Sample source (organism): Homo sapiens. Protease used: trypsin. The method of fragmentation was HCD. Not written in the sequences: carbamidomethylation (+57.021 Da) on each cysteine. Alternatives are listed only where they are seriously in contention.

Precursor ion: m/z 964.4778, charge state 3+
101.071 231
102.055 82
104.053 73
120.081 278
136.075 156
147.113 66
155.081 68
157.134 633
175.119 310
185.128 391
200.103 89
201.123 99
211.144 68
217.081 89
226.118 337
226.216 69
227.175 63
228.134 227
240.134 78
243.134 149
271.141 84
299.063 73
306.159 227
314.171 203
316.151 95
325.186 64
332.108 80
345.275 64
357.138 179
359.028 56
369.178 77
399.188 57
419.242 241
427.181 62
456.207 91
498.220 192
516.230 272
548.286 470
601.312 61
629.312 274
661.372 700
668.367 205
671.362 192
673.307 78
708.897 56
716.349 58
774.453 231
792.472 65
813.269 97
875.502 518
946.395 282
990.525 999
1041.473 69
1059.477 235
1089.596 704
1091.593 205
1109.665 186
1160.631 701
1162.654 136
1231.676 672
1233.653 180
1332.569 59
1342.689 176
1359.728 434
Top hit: AIESDLSDDISEGTVQAAVDTILEIMR
Match confidence: almost certain
Mods: none | Molecular formula: C121H203N31O48S | Intensity explained: 77% | Source protein: Ataxin-3-like protein (ATXN3L, Q9H3M9) | Residues: 320-346 | Taxon: Homo sapiens
Fragment ions:
- 990.525: y8
- 1089.596: y9
- 1160.631: y10
- 661.372: y5
- 1231.676: y11
- 157.134: a2
- 875.502: y7
- 548.286: y4
- 1359.728: y12
- 185.128: b2
- 175.119: y1
- 946.395: b9
- 629.312: b6
- 516.230: b5
- 419.242: y3
- 1059.477: b10
- 101.071: Imm-Q
- 774.453: y6
- 306.159: y2
- 228.134: int VQ
- 314.171: b3
- 498.220: b5-H2O
- 671.362: y12-H2O++
- 1342.689: y12-NH3
- 243.134: int IE
- 201.123: int LS
- 316.151: int SDL
- 217.081: int ES
- 200.103: int QA
- 271.141: int QAA
- 102.055: Imm-E
- 332.108: int ESD
- 104.053: Imm-M
- 1041.473: b10-H2O
- 227.175: int IL
- 1332.569: b13
- 716.349: b7